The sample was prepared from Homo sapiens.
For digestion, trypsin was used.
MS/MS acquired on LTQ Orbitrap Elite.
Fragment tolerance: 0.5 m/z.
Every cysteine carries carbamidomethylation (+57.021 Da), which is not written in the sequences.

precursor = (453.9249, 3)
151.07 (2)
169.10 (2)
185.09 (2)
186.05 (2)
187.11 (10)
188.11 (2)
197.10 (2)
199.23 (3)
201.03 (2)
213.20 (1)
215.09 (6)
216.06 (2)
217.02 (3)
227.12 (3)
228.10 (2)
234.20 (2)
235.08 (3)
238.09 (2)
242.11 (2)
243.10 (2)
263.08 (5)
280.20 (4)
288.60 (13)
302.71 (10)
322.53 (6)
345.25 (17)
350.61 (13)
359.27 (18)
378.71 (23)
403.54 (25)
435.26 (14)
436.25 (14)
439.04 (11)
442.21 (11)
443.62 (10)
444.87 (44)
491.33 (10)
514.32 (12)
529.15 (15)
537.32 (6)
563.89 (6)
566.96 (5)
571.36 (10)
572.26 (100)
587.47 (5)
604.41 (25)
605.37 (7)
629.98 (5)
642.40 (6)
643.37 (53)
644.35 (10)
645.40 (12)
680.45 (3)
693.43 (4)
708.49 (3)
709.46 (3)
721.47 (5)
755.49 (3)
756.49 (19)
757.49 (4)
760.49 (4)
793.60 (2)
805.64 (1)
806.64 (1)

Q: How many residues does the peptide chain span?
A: 11 residues long.

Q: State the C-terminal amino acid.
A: K = lysine.

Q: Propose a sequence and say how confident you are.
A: TK[Label:2H(4)]EQILEEFSK[Label:2H(4)] (confidence 99%)

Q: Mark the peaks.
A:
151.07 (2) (?)
169.10 (2) (?)
185.09 (2) (?)
186.05 (2) (?)
187.11 (10) (?)
188.11 (2) (?)
197.10 (2) (?)
199.23 (3) (?)
201.03 (2) (?)
213.20 (1) (?)
215.09 (6) (?)
216.06 (2) (?)
217.02 (3) (?)
227.12 (3) (?)
228.10 (2) (?)
234.20 (2) (b2)
235.08 (3) (?)
238.09 (2) (?)
242.11 (2) (?)
243.10 (2) (?)
263.08 (5) (?)
280.20 (4) (?)
288.60 (13) (?)
302.71 (10) (b5^2+)
322.53 (6) (?)
345.25 (17) (b3-H2O)
350.61 (13) (?)
359.27 (18) (b6^2+)
378.71 (23) (y6^2+)
403.54 (25) (?)
435.26 (14) (y7^2+)
436.25 (14) (?)
439.04 (11) (?)
442.21 (11) (?)
443.62 (10) (?)
444.87 (44) (?)
491.33 (10) (b4)
514.32 (12) (y4)
529.15 (15) (?)
537.32 (6) (?)
563.89 (6) (y9^2+)
566.96 (5) (?)
571.36 (10) (?)
572.26 (100) (?)
587.47 (5) (?)
604.41 (25) (b5)
605.37 (7) (?)
629.98 (5) (y10^2+)
642.40 (6) (?)
643.37 (53) (y5)
644.35 (10) (y5 M+1)
645.40 (12) (?)
680.45 (3) (?)
693.43 (4) (?)
708.49 (3) (?)
709.46 (3) (?)
721.47 (5) (?)
755.49 (3) (?)
756.49 (19) (y6)
757.49 (4) (y6 M+1)
760.49 (4) (?)
793.60 (2) (?)
805.64 (1) (?)
806.64 (1) (?)

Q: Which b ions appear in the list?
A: b2, b4, b5 and b6.